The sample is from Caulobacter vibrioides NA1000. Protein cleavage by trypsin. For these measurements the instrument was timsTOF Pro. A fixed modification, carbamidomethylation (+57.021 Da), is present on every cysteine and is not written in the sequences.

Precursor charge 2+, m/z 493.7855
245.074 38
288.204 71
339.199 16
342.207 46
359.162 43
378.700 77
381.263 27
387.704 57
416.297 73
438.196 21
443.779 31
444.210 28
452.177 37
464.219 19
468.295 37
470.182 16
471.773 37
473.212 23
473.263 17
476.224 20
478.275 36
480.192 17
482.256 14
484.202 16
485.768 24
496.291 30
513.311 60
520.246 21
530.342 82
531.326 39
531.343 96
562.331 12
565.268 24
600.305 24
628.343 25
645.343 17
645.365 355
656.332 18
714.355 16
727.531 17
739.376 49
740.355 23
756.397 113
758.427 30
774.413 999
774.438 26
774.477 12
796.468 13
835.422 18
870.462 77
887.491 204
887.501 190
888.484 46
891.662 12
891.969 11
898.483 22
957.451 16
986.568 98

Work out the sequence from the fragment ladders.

The precursor at m/z 493.7855, charge 2+, has a neutral mass of 985.556 Da.

Stepping through the y ions from the C-terminus, beginning from water plus a proton (19.018):
y2 288.204: +269.186 = a gap that could be L/I + R
y3 416.297: +128.093 = K
y4 530.342: +114.045 = N
y5 645.365: +115.023 = D
y6 774.413: +129.048 = E
y7 887.491: +113.078 = L/I
The gap from the last y ion to the whole peptide (MH+) is 99.07, which corresponds to V

Combined: VLEDNK[269.186 Da]. These steps give only the mass of each gap. Mass does not tell L from I, so L stands for either.

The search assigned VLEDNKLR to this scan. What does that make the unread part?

Gap 269.186 -> LR (269.185)
Whole peptide: calculated 985.556 Da, measured 985.556.

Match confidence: 0.99
Labelled peaks:
  245.074 internal ED
  288.204 y2
  342.207 b3
  378.700 y6-H2O++
  387.704 y6++
  416.297 y3
  513.311 y4-NH3
  530.342 y4
  628.343 y5-NH3
  645.365 y5
  756.397 y6-H2O
  774.413 y6
  870.462 y7-NH3
  887.491 y7
  986.568 precursor